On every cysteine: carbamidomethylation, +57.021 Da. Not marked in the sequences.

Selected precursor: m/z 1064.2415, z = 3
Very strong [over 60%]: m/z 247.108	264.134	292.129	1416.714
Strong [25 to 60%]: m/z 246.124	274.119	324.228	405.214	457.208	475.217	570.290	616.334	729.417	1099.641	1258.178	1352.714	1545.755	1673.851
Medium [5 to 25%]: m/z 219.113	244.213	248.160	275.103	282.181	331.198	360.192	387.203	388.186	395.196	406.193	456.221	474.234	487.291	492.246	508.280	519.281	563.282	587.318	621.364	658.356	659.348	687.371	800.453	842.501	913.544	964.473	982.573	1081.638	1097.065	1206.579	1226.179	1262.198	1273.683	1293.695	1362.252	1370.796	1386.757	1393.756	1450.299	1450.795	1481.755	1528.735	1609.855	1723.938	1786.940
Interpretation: QYISLAPILYEIIKEPINQNNDLLM[Oxidation]TK [99%]
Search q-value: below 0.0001
Order not shown by the fragments: Q1-Y2, P7-I12, P16-I17, N18-Q19, N20-D22, T26-K27
Peak identities:
m/z 264.134: a2
m/z 1416.714: y12
m/z 292.129: b2
m/z 457.208: int NNDL
m/z 405.214: b3
m/z 729.417: int PILYEI
m/z 1258.178: y21^2
m/z 1352.714: y12-CH4SO
m/z 274.119: b2-H2O
m/z 616.334: int PILYE
m/z 1545.755: y13
m/z 1673.851: y14
m/z 324.228: int PIL
m/z 475.217: b4-NH3
m/z 395.196: y3
m/z 658.356: b6-H2O
m/z 388.186: b3-NH3
m/z 621.364: y5
m/z 1226.179: y21-CH4SO^2
m/z 474.234: b4-H2O
m/z 387.203: b3-H2O
m/z 1450.795: y25^2 13C
m/z 1481.755: y13-CH4SO
m/z 1786.940: y15
m/z 1206.579: y10
m/z 1293.695: y22^2
m/z 492.246: b4
m/z 1393.756: y24^2
m/z 508.280: y4
m/z 519.281: int ILYE
m/z 1609.855: y14-CH4SO
m/z 1273.683: b11-H2O
m/z 587.318: b5-H2O
m/z 282.181: int LAP
m/z 275.103: b2-NH3
m/z 487.291: int PILY
m/z 248.160: y2
m/z 1528.735: y13-NH3
m/z 964.473: y8
m/z 1386.757: b12-H2O
m/z 331.198: y3-CH4SO
m/z 1450.299: y25^2

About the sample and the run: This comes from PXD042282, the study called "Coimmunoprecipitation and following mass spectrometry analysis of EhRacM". Species sampled: Entamoeba histolytica HM-1:IMSS. Conditions of this sample: strain: HM-1:IMSS; material: trophozoites; genotype: empty vector (pEhEx-HA mock); treatment: DSP crosslinking; medium: BIS medium; extract: anti-HA co-immunoprecipitation eluate. The protein sample was treated with trypsin for digestion. MS used: Orbitrap Fusion Lumos.